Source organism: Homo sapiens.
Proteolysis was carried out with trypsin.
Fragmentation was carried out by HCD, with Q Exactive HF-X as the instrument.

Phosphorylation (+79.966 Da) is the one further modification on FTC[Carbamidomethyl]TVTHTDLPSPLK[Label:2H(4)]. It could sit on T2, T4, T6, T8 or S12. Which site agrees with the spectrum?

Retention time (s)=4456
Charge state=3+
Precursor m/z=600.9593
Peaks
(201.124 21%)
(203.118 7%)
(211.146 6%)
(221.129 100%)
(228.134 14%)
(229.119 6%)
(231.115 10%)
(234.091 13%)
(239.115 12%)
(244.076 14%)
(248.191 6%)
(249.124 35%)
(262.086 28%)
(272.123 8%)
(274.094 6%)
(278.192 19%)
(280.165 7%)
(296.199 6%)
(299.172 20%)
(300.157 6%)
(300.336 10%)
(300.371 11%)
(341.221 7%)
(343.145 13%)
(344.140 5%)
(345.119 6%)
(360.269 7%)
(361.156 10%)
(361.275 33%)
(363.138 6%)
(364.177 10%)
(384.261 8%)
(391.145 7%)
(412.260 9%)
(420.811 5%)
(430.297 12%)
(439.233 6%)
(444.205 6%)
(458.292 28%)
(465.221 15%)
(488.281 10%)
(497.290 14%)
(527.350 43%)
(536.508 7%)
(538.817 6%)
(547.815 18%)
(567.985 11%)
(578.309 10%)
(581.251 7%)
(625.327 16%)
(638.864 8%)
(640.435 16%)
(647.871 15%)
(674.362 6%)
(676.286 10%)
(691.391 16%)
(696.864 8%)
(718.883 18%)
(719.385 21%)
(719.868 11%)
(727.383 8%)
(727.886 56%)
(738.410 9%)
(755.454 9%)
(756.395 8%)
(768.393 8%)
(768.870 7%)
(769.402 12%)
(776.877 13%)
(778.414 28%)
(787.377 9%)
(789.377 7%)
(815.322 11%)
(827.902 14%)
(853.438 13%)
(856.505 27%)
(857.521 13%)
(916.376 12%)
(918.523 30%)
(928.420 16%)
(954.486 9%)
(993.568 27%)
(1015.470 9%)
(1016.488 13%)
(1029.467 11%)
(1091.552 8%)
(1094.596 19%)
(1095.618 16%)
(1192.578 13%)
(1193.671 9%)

The modification resides on S12; written in full, FTC[Carbamidomethyl]TVTHTDLPS[Phospho]PLK[Label:2H(4)]. The modification must be on S12, not on T8, to fit y5 at 625.327, y6 at 738.410 and y7 at 853.438. S12, not T6, is consistent with y5 at 625.327, y7 at 853.438 and y8 at 954.486. When tested against y5 at 625.327, y7 at 853.438 and y8 at 954.486, the placement at S12 holds and the placement at T4 does not.

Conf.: 0.99
Matched peaks: [(201.124, "int TV"), (211.146, "int LP"), (221.129, "a2"), (229.119, "int DL"), (231.115, "b2-H2O"), (234.091, "int TC[Carbamidomethyl]-CO"), (239.115, "int TH"), (244.076, "int TC[Carbamidomethyl]-H2O"), (249.124, "b2"), (262.086, "int TC[Carbamidomethyl]"), (343.145, "int C[Carbamidomethyl]TV-H2O"), (361.156, "int C[Carbamidomethyl]TV"), (361.275, "y3"), (391.145, "b3-H2O"), (430.297, "y4-H3PO4"), (439.233, "int TVTH"), (497.290, "y9-H3PO4 2+"), (527.350, "y5-H3PO4"), (547.815, "y10-H3PO4 2+"), (625.327, "y5"), (640.435, "y6-H3PO4"), (647.871, "y12-H3PO4 2+"), (696.864, "y12 2+"), (727.886, "y13-H3PO4 2+"), (738.410, "y6"), (755.454, "y7-H3PO4"), (776.877, "y13 2+"), (778.414, "y14-H3PO4 2+"), (853.438, "y7"), (856.505, "y8-H3PO4"), (954.486, "y8"), (993.568, "y9-H3PO4"), (1091.552, "y9")]